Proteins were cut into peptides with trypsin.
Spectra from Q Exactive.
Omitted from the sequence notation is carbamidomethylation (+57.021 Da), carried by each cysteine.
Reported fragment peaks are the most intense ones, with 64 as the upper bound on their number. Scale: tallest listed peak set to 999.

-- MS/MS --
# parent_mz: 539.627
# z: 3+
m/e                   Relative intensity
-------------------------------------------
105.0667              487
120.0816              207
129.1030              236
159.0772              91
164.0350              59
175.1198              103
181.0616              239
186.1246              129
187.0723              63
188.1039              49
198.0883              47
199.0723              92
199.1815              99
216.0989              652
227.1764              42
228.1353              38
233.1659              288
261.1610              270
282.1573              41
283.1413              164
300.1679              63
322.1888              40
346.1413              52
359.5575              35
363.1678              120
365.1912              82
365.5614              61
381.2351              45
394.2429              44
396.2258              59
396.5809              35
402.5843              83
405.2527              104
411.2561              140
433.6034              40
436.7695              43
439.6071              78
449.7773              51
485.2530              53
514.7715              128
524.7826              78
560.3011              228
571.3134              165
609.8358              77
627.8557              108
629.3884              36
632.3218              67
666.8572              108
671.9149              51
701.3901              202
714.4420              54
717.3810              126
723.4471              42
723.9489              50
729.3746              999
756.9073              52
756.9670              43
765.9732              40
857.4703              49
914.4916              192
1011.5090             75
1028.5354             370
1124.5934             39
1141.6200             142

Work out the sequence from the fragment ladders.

From precursor m/z 539.627 and charge 3+, the neutral mass comes to 1615.859 Da.

The y series is read from the C-terminus and starts from water plus a proton (19.018):
y1 175.1198: +156.1020 = R
y2 322.1888: +147.0690 = F
y3 485.2530: +163.0642 = Y
y4 632.3218: +147.0688 = F
y5 729.3746: +97.0528 = P
y6 857.4703: +128.0957 = K
y7 914.4916: +57.0213 = G
y8 1028.5354: +114.0438 = N
y9 1141.6200: +113.0846 = L/I
MH+ exceeds the last y ion by 475.25, corresponding to an unassigned stretch

b ladder, read from the N-terminal end, beginning with a proton (1.007):
b2 216.0989: +215.0916 = tentatively N + T, or Q + S, order unknown
b3 363.1678: +147.0689 = F

From b 363.1678, y 1141.6200 and the neutral mass: 113.09 = L/I

That gives {215.0916}FLLNGKPFYFR; these steps do not settle the rest. Each L may be isoleucine.

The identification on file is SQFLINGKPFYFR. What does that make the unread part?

215.0916: SQ, 215.091 by calculation
Calculated mass 1615.851 Da; observed 1615.859 Da.

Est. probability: 0.99
Identified fragments:
  120.0816 Imm-F
  175.1198 y1
  186.1246 int GK
  188.1039 a2
  198.0883 b2-H2O
  199.0723 b2-NH3
  199.1815 int LI-CO
  216.0989 b2
  227.1764 int LI
  228.1353 int IN
  233.1659 int FL-CO
  261.1610 int FL
  300.1679 int NGK
  322.1888 y2
  346.1413 b3-NH3
  363.1678 b3
  365.1912 y5^2
  485.2530 y3
  514.7715 y8^2
  571.3134 y9^2
  627.8557 y10^2
  632.3218 y4
  701.3901 y11^2
  729.3746 y5
  756.9073 y12-NH3^2
  857.4703 y6
  914.4916 y7
  1011.5090 y8-NH3
  1028.5354 y8
  1124.5934 y9-NH3
  1141.6200 y9